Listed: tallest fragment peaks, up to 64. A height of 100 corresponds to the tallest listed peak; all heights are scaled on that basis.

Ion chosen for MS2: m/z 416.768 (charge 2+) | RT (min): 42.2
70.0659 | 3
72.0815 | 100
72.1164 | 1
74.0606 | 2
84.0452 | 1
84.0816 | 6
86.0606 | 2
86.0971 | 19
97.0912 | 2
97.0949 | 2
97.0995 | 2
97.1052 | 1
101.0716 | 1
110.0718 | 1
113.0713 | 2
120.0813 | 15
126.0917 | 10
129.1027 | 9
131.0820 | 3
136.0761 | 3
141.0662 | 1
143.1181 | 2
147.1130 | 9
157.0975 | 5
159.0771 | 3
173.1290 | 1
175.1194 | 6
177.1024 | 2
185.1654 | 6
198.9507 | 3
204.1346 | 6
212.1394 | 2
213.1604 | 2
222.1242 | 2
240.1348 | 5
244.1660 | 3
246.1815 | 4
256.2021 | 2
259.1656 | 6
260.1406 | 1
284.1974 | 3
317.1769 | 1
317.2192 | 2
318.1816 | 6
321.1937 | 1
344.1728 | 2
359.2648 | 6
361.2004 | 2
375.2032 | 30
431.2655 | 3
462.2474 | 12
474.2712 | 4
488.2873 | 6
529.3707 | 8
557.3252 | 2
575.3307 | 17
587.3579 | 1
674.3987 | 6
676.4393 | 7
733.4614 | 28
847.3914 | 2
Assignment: VGGIFIVK
Match probability: 98%
Runners-up: nothing close
Backbone bonds with an ion: 5 of 7 | Protein match: DUF4261 domain-containing protein (HMPREF9195_00199, A0AA87TH22) | Residues: 15-22
Fragment annotation: 72.0815 [immonium V], 84.0816 [immonium K-NH3], 86.0971 [immonium L/I], 120.0813 [immonium F], 129.1027 [a2], 147.1130 [y1], 157.0975 [b2], 185.1654 [IV-CO internal], 213.1604 [IV internal], 246.1815 [y2], 318.1816 [GIF internal], 359.2648 [y3], 375.2032 [GGIF internal], 431.2655 [GIFI internal], 474.2712 [b5], 587.3579 [b6], 676.4393 [y6], 733.4614 [y7]

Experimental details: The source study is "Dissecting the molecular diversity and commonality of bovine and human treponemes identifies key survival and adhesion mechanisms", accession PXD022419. For digestion, trypsin was used. Analysis was carried out on Q Exactive.